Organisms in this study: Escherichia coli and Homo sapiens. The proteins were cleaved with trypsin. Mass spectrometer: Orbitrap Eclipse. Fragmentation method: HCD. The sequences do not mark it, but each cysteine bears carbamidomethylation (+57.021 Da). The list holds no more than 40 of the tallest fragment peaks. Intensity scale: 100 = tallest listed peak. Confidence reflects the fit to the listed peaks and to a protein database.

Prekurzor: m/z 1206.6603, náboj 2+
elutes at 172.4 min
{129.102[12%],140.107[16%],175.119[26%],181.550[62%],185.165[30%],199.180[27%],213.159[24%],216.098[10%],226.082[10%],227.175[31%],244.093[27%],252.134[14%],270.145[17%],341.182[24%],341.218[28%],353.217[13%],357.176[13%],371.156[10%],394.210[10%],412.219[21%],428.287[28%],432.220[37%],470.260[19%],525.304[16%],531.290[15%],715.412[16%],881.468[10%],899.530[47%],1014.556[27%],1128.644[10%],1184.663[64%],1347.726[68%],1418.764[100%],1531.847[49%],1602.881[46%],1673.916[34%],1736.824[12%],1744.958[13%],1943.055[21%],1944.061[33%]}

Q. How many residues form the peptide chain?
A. 22 residues in total.

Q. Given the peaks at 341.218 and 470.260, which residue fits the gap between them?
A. Gap of 129.042 observed, consistent with residue mass 129.043 for glutamate (E).

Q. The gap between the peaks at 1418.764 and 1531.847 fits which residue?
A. Spacing 113.083 -> leucine or isoleucine (L/I), residue mass 113.084.

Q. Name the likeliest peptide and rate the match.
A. IINEPTAAAIAYGLDK(prop)K(prop)VGAER
Confidence: 0.90

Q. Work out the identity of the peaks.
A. {"y1": 175.119, "y4": 432.220, "y5": 531.290, "y6": 715.412, "y7": 899.530, "y8": 1014.556, "y10": 1184.663, "y11": 1347.726, "y12": 1418.764, "y13": 1531.847, "y14": 1602.881, "y15": 1673.916, "y16": 1744.958, "y18": 1943.055, "b2": 227.175, "b3": 341.218, "b4": 470.260, "b9": 881.468, "a2": 199.180, "NE-28 internal": 216.098, "NE-18 internal": 226.082, "NE internal": 244.093, "PTA-18 internal": 252.134, "PTA internal": 270.145, "PTAA internal": 341.182, "INE internal": 357.176, "PTAAA internal": 412.219, "PTAAAI internal": 525.304, "y18 isotope": 1944.061}

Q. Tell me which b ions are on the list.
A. b2, b3, b4 and b9.

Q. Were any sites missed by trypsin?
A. None present.

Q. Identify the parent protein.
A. Heat shock cognate 71 kDa protein (HSPA8, P11142, Homo sapiens), residues 172 to 193.

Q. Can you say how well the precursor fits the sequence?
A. Against the calculated m/z of 1206.6603, the error is 0.0 ppm.